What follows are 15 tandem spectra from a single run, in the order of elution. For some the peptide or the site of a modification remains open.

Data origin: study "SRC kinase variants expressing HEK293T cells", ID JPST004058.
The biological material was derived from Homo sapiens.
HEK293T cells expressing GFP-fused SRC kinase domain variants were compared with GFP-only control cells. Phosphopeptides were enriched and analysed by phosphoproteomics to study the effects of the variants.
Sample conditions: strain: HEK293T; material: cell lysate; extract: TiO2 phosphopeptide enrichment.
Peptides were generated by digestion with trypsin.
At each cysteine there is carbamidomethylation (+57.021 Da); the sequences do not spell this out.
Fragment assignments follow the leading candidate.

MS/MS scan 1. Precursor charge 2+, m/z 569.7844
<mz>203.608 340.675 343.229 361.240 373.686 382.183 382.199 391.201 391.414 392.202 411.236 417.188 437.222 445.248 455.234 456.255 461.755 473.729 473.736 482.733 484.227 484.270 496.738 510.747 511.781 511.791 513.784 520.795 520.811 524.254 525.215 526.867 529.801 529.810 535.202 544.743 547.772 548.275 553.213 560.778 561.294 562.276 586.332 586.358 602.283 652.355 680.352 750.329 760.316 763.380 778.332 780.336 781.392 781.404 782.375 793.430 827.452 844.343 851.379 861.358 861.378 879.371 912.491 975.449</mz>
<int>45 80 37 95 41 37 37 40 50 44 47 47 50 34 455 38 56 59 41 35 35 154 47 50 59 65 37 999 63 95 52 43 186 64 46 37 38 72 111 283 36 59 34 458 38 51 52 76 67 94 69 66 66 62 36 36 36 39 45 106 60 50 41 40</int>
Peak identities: 361.240 [y3+], 586.358 [y5+], 553.213 [b4+], 778.332 [b6+], 879.371 [b7+], 496.738 [b8++], 343.229 [y3-H2O+], 510.747 [y8-NH3++], 455.234 [b4-H3PO4+], 535.202 [b4-H2O+], 680.352 [b6-H3PO4+], 760.316 [b6-H2O+], 340.675 [b6-H3PO4++], 781.392 [b7-H3PO4+], 861.358 [b7-H2O+], 391.201 [b7-H3PO4++], 975.449 [b8-NH3+], 525.215 [a4+], 750.329 [a6+], 851.379 [a7+], 520.795 [precursor-H3PO4++], 560.778 [precursor-H2O++]
Plausible peptides:
1. TRQS(+79.97)PQTLK, 0.85
2. T(+79.97)RQSPQTLK, 0.10
These differ only in where the modification sits.
Intensity explained: 59%
Bonds covered: 4 of 8
Residues whose order the peaks leave open: T1-S4, P5-Q6

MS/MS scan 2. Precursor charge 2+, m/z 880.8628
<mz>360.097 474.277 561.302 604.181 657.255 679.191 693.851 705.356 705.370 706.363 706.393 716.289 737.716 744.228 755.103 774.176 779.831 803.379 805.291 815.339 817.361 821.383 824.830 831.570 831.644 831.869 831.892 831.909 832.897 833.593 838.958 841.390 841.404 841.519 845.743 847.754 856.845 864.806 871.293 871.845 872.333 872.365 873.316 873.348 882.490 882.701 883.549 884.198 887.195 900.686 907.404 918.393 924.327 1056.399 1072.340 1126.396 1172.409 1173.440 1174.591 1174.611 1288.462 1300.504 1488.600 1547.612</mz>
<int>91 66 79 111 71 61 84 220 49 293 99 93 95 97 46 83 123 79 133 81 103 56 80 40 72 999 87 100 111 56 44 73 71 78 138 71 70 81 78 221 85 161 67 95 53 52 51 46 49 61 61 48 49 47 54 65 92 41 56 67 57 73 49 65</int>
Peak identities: 561.302 [y5+], 705.356 [y7+], 907.404 [y9+], 779.831 [y15++], 657.255 [b7-H3PO4+], 924.327 [b9-NH3+], 1488.600 [b16-H3PO4+], 831.869 [precursor-H3PO4++], 871.845 [precursor-H2O++], 872.333 [precursor-NH3++]
Plausible peptides:
1. DSGRGDS(+79.97)VSDSGSDALR, 0.75
2. DS(+79.97)GRGDSVSDSGSDALR, 0.10
3. DSGRGDSVS(+79.97)DSGSDALR, 0.05
These differ only in where the modification sits.

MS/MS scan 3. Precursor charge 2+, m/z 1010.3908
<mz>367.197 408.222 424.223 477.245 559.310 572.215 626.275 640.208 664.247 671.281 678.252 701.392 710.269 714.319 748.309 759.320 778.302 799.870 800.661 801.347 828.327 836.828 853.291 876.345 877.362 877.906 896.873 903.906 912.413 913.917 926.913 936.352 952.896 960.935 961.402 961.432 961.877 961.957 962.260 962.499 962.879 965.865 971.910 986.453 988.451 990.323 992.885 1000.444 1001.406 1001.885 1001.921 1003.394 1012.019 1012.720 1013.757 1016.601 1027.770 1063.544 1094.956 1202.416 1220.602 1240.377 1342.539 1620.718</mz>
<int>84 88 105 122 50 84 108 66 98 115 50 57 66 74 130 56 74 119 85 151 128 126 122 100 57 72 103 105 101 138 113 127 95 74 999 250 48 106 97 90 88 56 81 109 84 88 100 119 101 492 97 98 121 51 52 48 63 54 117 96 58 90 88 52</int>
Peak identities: 367.197 [y3+], 424.223 [y4+], 626.275 [y6+], 986.453 [y10+], 748.309 [y14++], 640.208 [b5+], 936.352 [b8-H3PO4+], 1202.416 [b10-H2O+], 778.302 [b15-H3PO4++], 961.402 [precursor-H3PO4++], 1001.885 [precursor-NH3++]
Plausible peptides:
1. RS(+79.97)SNDS(+79.97)LNSVSSSDGYGK, 0.40
2. RSS(+79.97)NDS(+79.97)LNSVSSSDGYGK, 0.40
These differ only in where the modification sits.

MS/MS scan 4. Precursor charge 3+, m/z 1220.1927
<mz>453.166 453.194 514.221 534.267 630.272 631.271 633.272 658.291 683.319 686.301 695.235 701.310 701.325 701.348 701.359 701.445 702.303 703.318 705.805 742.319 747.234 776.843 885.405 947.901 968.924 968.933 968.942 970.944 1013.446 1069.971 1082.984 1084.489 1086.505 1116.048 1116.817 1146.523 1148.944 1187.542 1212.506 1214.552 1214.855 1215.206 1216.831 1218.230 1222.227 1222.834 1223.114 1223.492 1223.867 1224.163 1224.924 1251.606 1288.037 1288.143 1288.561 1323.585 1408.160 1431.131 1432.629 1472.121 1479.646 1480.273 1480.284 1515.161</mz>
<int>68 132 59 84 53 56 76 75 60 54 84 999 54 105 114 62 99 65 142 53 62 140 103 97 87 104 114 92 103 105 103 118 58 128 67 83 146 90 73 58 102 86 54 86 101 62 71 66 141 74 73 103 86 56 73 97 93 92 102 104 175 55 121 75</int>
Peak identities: 705.805 [y11++], 776.843 [y13++], 968.924 [y17++], 1288.037 [y23++], 1323.585 [y24++], 1431.131 [y26++], 1479.646 [y27++], 1515.161 [y28++], 630.272 [b6+], 701.310 [b7+], 885.405 [b9+], 1013.446 [b10+], 1084.489 [b11+], 633.272 [y10-NH3++], 1187.542 [precursor-H3PO4+++]
Plausible peptides:
1. AQETEAAPSQAPADEPEPESAAAQSQENQDT(+79.97)RPK, 0.55
2. AQETEAAPSQAPADEPEPESAAAQS(+79.97)QENQDTRPK, 0.30
These differ only in where the modification sits.

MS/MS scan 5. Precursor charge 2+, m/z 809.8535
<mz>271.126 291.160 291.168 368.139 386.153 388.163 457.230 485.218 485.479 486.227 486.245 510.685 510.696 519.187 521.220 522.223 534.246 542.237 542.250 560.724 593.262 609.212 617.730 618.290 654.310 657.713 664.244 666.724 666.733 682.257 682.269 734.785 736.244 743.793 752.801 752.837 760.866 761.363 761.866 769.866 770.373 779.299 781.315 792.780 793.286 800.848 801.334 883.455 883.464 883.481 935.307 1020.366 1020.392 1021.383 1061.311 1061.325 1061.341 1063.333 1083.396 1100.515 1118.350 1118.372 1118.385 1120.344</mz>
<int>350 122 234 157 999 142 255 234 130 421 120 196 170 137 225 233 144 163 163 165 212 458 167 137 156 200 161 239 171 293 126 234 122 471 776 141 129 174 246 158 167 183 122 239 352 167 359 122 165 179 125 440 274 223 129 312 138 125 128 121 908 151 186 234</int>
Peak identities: 519.187 [y3+], 736.244 [y5+], 752.837 [y11++], 883.464 [b7+], 1100.515 [b9+], 542.250 [b9-NH3++], 760.866 [precursor-H3PO4++], 800.848 [precursor-H2O++], 801.334 [precursor-NH3++], 761.363 [precursor-H3PO4++ 13C], 761.866 [precursor-H3PO4++ 13C2]
Plausible peptides:
1. NLRQELEGCY(+79.97)EK, 0.90
Intensity explained: 13%
Bonds covered: 3 of 11
Residues whose order the peaks leave open: L2-E7, G8-C9, Y10-K12

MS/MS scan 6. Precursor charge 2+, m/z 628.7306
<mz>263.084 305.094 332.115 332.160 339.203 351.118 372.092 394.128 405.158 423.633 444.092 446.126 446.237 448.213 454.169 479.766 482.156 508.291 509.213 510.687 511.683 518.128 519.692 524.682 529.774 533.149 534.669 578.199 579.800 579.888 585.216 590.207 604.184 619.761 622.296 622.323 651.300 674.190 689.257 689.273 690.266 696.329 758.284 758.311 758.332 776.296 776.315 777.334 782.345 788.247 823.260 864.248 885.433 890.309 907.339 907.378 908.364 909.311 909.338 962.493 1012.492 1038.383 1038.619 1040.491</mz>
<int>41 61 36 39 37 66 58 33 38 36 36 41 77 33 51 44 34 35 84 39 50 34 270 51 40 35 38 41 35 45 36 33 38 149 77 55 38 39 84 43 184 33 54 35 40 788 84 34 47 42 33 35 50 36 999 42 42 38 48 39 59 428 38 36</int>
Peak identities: 446.237 [y4+], 689.273 [y5+], 776.296 [y6+], 907.339 [y7+], 454.169 [y7++], 1038.383 [y8+], 519.692 [y8++], 585.216 [y9++], 758.284 [y6-H2O+], 890.309 [y7-NH3+], 510.687 [y8-H2O++], 332.115 [b3-H2O+], 864.248 [b7-H2O+], 394.128 [internal MMM], 533.149 [internal MSY(+79.97)A]
Plausible peptides:
1. SMMMSY(+79.97)AAER, 0.99
Intensity explained: 55%
Bonds covered: 6 of 9
Residues whose order the peaks leave open: A7-R10

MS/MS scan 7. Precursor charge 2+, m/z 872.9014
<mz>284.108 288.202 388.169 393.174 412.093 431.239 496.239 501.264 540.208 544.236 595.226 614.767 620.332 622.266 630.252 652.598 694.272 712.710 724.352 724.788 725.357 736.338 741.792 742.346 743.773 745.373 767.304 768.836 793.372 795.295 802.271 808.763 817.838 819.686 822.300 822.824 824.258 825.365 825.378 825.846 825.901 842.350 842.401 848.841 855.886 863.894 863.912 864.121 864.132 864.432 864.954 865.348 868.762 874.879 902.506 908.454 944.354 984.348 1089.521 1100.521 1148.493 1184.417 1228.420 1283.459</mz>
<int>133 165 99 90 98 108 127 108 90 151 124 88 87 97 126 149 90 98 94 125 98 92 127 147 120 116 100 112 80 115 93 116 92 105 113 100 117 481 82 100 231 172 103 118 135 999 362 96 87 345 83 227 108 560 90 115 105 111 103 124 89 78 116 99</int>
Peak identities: 288.202 [y2+], 544.236 [b4+], 863.894 [precursor-H2O++]
Plausible peptides:
1. WEDIFNQHEEELR, 0.60

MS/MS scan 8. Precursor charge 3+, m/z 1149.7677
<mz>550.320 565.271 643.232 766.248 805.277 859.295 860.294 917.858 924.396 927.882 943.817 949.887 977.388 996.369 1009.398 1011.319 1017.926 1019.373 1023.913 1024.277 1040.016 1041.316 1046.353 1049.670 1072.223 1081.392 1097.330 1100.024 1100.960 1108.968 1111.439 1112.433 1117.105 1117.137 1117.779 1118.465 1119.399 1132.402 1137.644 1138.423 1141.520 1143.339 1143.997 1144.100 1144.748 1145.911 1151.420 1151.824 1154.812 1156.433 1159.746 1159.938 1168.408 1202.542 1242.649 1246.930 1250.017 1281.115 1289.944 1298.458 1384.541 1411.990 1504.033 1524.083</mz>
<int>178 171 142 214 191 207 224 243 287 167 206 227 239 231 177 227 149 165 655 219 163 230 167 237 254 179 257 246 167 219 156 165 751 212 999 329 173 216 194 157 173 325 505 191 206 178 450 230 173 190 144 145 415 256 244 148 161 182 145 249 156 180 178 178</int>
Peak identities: 565.271 [y4+], 1143.339 [y8+], 766.248 [y12++], 859.295 [y13++], 1132.402 [y9-H3PO4+], 996.369 [y16-H3PO4++], 1117.105 [precursor-H3PO4+++], 1144.100 [precursor-NH3+++]
Plausible peptides:
1. TPDLSNQNSSDQANEEWETASES(+79.97)S(+79.97)DFNER, 0.35
2. TPDLSNQNSSDQANEEWETAS(+79.97)ES(+79.97)SDFNER, 0.10
3. TPDLSNQNSSDQANEEWETAS(+79.97)ESS(+79.97)DFNER, 0.05
These differ only in where the modification sits.

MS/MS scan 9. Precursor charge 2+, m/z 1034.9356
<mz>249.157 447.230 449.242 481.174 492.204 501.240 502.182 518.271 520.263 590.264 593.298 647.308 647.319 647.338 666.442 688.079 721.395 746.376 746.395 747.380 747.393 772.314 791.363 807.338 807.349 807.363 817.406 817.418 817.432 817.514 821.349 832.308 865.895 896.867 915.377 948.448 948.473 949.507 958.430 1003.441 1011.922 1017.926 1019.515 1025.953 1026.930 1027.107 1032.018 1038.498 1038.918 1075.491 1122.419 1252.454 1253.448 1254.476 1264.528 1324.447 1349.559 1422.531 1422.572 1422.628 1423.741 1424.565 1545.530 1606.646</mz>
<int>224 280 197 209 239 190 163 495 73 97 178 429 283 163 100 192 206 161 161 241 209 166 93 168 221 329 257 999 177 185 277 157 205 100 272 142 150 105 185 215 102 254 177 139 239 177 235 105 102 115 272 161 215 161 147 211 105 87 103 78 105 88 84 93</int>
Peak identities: 447.230 [y4+], 518.271 [y5+], 647.308 [y6+], 746.376 [y7+], 817.418 [y8+], 948.448 [y9+], 1349.559 [y12+], 1606.646 [y14+], 896.867 [y16++], 807.349 [b7+], 1252.454 [b10+], 1422.572 [b12+], 501.240 [y5-NH3+], 249.157 [a2+], 1025.953 [precursor-H2O++], 1253.448 [b10+ 13C]
Plausible peptides:
1. YLDAEQSY(+79.97)AMAVEAGQSR, 0.85
2. YLDAEQS(+79.97)YAMAVEAGQSR, 0.15
These differ only in where the modification sits.
Intensity explained: 33%
Bonds covered: 10 of 17
Residues whose order the peaks leave open: Y1-L2, D3-A4, E5-Q6, Y8-A9, G15-R18

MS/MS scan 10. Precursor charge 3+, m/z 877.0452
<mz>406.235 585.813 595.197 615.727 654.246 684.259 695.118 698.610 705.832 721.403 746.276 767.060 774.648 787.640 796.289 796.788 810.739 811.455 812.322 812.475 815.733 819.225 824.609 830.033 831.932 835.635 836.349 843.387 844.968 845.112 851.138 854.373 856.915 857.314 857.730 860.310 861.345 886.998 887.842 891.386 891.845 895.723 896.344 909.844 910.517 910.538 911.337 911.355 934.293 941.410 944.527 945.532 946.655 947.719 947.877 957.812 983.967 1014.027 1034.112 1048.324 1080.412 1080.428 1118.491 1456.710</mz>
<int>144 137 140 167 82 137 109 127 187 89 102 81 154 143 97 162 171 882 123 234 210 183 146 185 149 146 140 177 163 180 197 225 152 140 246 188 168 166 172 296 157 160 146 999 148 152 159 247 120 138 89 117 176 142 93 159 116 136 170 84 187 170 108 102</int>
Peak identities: 811.455 [y7+], 406.235 [y7++], 910.517 [y8+], 654.246 [b6+], 860.310 [b15++], 909.844 [b16++], 1080.412 [b19++]
Plausible peptides:
1. KVS(+79.97)GDSS(+79.97)HTETTAEEVPEDPLLK, 0.15
2. KVSGDS(+79.97)S(+79.97)HTETTAEEVPEDPLLK, 0.10
3. KVS(+79.97)GDSSHTETT(+79.97)AEEVPEDPLLK, 0.05
4. KVSGDS(+79.97)SHTETT(+79.97)AEEVPEDPLLK, 0.05
These differ only in where the modification sits.

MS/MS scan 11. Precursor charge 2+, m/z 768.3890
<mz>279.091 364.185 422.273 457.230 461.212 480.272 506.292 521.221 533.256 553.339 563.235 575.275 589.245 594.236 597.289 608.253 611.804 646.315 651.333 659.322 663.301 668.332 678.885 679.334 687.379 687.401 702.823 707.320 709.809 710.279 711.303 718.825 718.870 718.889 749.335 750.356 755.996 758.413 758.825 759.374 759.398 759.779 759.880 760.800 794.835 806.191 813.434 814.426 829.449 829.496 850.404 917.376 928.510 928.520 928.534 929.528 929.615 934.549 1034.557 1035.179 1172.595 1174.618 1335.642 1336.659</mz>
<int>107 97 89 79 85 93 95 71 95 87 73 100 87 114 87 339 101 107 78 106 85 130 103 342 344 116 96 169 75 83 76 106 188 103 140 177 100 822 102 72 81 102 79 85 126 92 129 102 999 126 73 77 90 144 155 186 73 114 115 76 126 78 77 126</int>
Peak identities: 687.379 [y6+], 758.413 [y7+], 829.449 [y8+], 928.520 [y9+], 1172.595 [y11+], 1335.642 [y12+], 668.332 [y12++], 364.185 [b3+], 608.253 [b5+], 707.320 [b6+], 659.322 [y12-H2O++], 461.212 [b4-H2O+], 759.374 [precursor-H2O++], 759.880 [precursor-NH3++], 521.221 [internal LYDE]
Plausible peptides:
1. SLYDEVAAQGEVVR, 0.90
Intensity explained: 41%
Bonds covered: 6 of 13
Residues whose order the peaks leave open: S1-L2, D4-E5, Q9-R14

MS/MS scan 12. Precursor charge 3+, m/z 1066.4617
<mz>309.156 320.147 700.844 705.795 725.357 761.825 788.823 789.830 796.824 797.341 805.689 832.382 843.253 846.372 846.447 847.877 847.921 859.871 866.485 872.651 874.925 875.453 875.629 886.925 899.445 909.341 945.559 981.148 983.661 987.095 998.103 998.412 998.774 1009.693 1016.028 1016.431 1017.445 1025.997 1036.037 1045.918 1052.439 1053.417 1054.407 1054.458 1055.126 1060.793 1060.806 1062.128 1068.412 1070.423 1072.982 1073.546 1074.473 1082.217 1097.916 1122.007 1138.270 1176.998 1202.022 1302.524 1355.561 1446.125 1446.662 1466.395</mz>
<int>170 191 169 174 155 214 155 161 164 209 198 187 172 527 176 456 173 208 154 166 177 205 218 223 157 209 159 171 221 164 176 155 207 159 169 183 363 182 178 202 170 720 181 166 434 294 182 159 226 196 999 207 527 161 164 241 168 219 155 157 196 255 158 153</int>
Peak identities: 1053.417 [y10+], 846.372 [b15++], 1016.431 [b19++], 1072.982 [b20++], 1060.793 [precursor-NH3+++]
Plausible peptides:
1. YTELPHGAIS(+79.97)EDQAVGPADIPCDSTGQTST, 0.30
2. Y(+79.97)TELPHGAISEDQAVGPADIPCDSTGQTST, 0.15
3. YT(+79.97)ELPHGAISEDQAVGPADIPCDSTGQTST, 0.10
These differ only in where the modification sits.

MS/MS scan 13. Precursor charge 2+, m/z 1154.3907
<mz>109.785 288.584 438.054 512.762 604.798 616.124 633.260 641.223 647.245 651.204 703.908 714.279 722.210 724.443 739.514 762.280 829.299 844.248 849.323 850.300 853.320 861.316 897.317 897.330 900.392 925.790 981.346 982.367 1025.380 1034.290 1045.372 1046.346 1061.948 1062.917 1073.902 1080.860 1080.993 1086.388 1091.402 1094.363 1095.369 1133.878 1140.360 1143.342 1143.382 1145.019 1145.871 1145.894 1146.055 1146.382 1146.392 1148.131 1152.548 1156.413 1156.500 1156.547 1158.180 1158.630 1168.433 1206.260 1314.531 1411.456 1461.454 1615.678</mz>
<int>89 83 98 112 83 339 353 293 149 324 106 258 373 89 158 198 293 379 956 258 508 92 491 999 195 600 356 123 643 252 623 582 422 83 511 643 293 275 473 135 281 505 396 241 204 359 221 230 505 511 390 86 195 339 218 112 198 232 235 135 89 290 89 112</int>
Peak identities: 647.245 [y5+], 762.280 [y6+], 849.323 [y7+], 1168.433 [y10+], 1411.456 [y11+], 897.330 [b8+], 1140.360 [b9+], 1094.363 [y9-NH3+], 651.204 [b6-H2O+], 1145.871 [precursor-NH3++], 1146.382 [precursor-NH3++ 13C]
Plausible peptides:
1. SMGYDDLDY(+79.97)GMMSDY(+79.97)GTAR, 0.90
Intensity explained: 23%
Bonds covered: 5 of 18
Residues whose order the peaks leave open: S1-D8, G10-M12, Y15-R19

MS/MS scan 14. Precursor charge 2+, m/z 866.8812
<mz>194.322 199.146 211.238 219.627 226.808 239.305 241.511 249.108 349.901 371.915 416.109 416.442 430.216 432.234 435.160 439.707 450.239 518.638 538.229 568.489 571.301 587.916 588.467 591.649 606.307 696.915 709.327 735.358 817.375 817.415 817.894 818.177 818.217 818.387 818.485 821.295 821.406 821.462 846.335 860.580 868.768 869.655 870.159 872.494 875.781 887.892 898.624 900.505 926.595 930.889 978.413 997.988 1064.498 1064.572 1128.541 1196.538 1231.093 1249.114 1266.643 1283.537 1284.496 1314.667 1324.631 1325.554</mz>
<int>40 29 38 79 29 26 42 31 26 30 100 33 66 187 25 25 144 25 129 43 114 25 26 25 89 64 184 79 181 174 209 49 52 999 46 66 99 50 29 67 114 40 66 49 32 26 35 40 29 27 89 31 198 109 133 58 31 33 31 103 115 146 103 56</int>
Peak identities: 450.239 [y4+], 821.406 [y7+], 1064.498 [y9+], 538.229 [b4+], 1283.537 [b10+], 432.234 [y4-H2O+], 709.327 [b12-H3PO4++], 817.894 [precursor-H3PO4++]
Plausible peptides:
1. KLS(+79.97)EMQDLEETMAK, 0.90
Intensity explained: 23%
Bonds covered: 4 of 13
Residues whose order the peaks leave open: K1-E4, Q6-D7, L8-E10, T11-K14

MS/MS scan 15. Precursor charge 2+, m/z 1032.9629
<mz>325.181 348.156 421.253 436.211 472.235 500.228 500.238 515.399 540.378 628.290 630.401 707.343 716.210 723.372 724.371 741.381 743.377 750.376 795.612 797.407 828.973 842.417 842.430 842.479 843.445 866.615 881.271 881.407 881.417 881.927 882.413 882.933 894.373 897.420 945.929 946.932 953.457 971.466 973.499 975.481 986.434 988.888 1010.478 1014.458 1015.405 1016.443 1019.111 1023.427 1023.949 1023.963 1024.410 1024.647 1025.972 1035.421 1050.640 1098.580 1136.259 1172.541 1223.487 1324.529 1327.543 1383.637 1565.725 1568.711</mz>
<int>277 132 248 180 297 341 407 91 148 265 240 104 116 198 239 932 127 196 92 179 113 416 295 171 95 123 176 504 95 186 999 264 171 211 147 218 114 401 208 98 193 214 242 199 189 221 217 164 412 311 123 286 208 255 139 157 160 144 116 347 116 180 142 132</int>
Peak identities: 421.253 [y3+], 894.373 [y6+], 1023.427 [y7+], 1223.487 [y9+], 1324.529 [y10+], 881.407 [y14++], 945.929 [y15++], 500.238 [b5+], 628.290 [b6+], 741.381 [b7+], 842.430 [b8+], 971.466 [b9+], 723.372 [b7-H2O+], 953.457 [b9-H2O+], 1383.637 [b13-H2O+], 1023.963 [precursor-H2O++]
Plausible peptides:
1. SSEPVQLTEAETEY(+79.97)FVR, 0.90
2. SSEPVQLTEAET(+79.97)EYFVR, 0.10
These differ only in where the modification sits.
Intensity explained: 33%
Bonds covered: 10 of 16
Residues whose order the peaks leave open: P4-V5, T12-Y14, F15-R17